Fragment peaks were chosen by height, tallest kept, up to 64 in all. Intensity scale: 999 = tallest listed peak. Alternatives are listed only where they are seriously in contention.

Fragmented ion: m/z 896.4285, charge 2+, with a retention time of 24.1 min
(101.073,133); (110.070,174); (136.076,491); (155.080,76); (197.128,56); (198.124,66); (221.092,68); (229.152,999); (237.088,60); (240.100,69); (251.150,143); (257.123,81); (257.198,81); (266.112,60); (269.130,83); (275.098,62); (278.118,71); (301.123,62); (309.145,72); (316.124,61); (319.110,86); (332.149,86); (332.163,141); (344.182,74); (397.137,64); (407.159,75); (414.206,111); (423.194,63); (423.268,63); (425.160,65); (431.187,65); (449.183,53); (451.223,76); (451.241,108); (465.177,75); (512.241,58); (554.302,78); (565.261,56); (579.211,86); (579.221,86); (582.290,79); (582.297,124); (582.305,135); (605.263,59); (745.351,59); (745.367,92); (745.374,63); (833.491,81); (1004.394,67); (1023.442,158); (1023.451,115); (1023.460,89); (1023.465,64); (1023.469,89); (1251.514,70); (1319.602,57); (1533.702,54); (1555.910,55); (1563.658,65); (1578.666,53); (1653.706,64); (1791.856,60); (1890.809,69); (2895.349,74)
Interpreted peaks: 229.152 = y(2); 344.182 = y(3); 332.163 = b(3); 582.305 = b(5); 745.367 = b(6); 1023.460 = b(8); 512.241 = b(8)^2; 1319.602 = b(12); 1563.658 = b(14); 579.221 = internal-HYYD; 110.070 = imm(H); 136.076 = imm(Y)
Call: PAYLHYYDPAGAEDPL
Certainty: strong, 90%
Modifications: none
Molecular formula: C84H114N18O26
Calculated mass: 1790.8152 Da
Intensity explained: 38%
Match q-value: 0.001
From protein: Pleckstrin (PLEK, P08567)
Protein's organism: Homo sapiens
Precursor neutral mass: 1790.842 Da

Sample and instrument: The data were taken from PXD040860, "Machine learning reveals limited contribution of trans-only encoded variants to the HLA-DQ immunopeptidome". Sampled organism(s): Homo sapiens. The sample: run type: fraction series; strain: IHW09061; material: HLA-homozygous B lymphoblastoid cells; medium: RPMI with 15% fetal bovine serum and sodium pyruvate; extract: HLA-DQ-bound peptides (SPVL3 antibody affinity eluate); fraction: RP-HPLC fraction 23. Keep in mind that nobody digested this sample with a protease before measuring it. The instrument was TripleTOF 5600.